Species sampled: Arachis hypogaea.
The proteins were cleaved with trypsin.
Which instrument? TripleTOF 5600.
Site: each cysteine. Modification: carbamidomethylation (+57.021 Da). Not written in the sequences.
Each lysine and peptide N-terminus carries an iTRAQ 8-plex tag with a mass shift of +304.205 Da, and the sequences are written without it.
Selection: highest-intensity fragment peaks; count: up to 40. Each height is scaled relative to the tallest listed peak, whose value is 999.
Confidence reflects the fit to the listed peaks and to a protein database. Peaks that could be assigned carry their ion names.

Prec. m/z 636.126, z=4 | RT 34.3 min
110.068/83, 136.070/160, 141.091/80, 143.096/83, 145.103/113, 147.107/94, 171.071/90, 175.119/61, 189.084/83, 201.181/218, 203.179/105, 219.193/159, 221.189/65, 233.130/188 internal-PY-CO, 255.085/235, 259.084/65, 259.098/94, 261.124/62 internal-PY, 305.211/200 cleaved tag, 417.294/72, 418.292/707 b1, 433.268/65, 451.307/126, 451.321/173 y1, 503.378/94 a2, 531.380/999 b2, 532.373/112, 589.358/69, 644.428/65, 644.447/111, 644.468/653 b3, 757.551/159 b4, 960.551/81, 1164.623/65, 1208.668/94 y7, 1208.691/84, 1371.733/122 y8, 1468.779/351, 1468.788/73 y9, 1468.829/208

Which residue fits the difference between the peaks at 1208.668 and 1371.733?
Taking the difference yields 163.065, in agreement with tyrosine (Y), residue mass 163.063.

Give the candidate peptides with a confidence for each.
- LLIISTQPYTEEEIRK, very high, 99%

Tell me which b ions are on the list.
b1, b2, b3 and b4.

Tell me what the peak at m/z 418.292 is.
At m/z 418.292 the ion is b1, which denotes the first residue (L), charge 1+.

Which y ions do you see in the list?
y1, y7, y8 and y9.

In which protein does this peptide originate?
RuvB-like helicase (Ahy_B07g088865, A0A444YFM1), residues 351 to 366; it is shared, with other genes numbering 1.